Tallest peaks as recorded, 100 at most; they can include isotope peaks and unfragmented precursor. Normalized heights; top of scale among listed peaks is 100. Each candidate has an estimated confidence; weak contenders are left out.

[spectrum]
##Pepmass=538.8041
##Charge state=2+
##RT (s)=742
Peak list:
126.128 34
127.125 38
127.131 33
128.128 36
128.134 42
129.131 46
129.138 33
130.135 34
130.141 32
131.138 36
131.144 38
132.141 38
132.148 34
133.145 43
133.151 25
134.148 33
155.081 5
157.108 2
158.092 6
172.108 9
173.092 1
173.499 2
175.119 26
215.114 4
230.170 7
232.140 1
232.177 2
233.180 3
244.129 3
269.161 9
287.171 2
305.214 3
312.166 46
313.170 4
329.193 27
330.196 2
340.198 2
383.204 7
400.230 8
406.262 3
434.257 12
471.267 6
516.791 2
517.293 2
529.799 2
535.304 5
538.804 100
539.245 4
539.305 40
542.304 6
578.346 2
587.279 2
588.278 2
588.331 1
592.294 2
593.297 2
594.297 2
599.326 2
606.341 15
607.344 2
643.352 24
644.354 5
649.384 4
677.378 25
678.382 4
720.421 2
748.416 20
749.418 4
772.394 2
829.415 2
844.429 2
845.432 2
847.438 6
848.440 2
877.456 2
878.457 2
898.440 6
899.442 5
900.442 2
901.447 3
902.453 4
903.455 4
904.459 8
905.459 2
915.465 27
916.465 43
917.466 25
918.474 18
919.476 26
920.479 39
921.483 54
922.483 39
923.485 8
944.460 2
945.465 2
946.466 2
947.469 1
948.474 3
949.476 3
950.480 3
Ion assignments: 175.119: y1, 232.140: y2, 329.193: y3, 400.230: y4, 471.267: y5, 542.304: y6, 643.352: y7, 434.257: b1, 535.304: b2, 606.341: b3, 677.378: b4, 748.416: b5, 157.108: y1-H2O, 158.092: y1-NH3, 215.114: y2-NH3, 312.166: y3-NH3, 383.204: y4-NH3, 588.331: b3-H2O, 406.262: a1, 578.346: a3, 649.384: a4, 720.421: a5, 529.799: prec-H2O^2, 538.804: prec^2, 155.081: internal PG, 173.092: internal TA, 244.129: internal TAA, 305.214: cleaved tag, 126.128: reporter ion, 127.125: reporter ion, 127.131: reporter ion, 128.128: reporter ion, 128.134: reporter ion, 129.131: reporter ion, 129.138: reporter ion, 130.135: reporter ion, 130.141: reporter ion, 131.138: reporter ion, 131.144: reporter ion, 132.141: reporter ion, 132.148: reporter ion, 133.145: reporter ion, 133.151: reporter ion, 134.148: reporter ion, 313.170: y3-NH3 iso1, 330.196: y3 iso1, 539.305: prec^2 iso1, 607.344: b3 iso1, 644.354: y7 iso1, 678.382: b4 iso1, 749.418: b5 iso1
Proposed sequence: (+304.21)-ETAAAPGR (very high)
Elemental formula: C39[13C]7H78N12[15N]2O15 | Precursor error: -0.9 ppm | Cleavages seen: 7 of 7 | Source protein: Microtubule-associated protein 6 (Map6, Q63560) | Taxon: Rattus norvegicus | Stretches of unproven order: none

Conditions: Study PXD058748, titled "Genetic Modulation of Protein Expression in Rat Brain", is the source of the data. Taxonomy: Rattus norvegicus. Conditions of this sample: material: whole brain. Protease for the digest: trypsin. Data were collected with HCD fragmentation on Orbitrap Fusion.